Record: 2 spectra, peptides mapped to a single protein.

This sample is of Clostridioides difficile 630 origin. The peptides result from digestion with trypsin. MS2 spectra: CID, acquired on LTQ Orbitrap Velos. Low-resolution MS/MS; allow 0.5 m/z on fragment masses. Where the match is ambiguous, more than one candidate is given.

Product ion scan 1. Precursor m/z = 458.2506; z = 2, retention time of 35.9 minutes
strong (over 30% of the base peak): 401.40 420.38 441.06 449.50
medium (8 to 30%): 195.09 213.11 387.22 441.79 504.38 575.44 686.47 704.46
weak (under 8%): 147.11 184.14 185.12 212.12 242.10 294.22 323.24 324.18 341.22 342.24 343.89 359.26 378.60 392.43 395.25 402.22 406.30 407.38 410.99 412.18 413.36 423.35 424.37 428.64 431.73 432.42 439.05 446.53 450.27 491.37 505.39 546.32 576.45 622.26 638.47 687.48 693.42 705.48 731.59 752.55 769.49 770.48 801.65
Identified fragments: 195.09 -> b2-NH3; 212.12 -> b2; 294.22 -> y2; 323.24 -> b3-H2O; 341.22 -> b3; 395.25 -> b4-NH3; 401.40 -> y7^2; 412.18 -> b4; 413.36 -> b4 13C; 449.50 -> precursor-H2O^2; 504.38 -> y4; 505.39 -> y4 13C; 575.44 -> y5; 576.45 -> y5 13C; 622.26 -> b6; 686.47 -> y6-H2O; 704.46 -> y6; 705.48 -> y6 13C; 769.49 -> b7; 770.48 -> b7 13C
Top candidate: NPEAPIFK
Probability: 99%

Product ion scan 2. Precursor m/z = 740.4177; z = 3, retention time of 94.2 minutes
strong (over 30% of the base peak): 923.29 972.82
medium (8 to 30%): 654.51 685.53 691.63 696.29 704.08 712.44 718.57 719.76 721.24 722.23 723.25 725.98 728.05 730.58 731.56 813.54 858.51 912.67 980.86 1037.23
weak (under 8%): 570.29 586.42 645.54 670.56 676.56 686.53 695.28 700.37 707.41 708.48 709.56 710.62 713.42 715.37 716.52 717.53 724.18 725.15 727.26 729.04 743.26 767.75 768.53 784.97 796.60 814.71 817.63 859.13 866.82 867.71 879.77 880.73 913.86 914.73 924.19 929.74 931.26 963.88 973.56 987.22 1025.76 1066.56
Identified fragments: 586.42 -> y5; 654.51 -> b11^2; 685.53 -> y6; 686.53 -> y6 13C; 704.08 -> b12^2; 728.05 -> y13^2; 813.54 -> y7; 814.71 -> y7 13C; 912.67 -> y8; 913.86 -> y8 13C; 923.29 -> y16^2; 972.82 -> y17^2; 980.86 -> b17^2; 1025.76 -> y9; 1066.56 -> b9
Top candidate: FKVEFNDADKLVQVVQVIK
Probability: 99%

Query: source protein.
Electron transfer flavoprotein subunit alpha (etfA3, Q18AQ5).

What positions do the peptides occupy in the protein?
FKVEFNDADKLVQVVQVIK (180-198), NPEAPIFK (296-303).

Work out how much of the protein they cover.
27 of 336 residues (8%).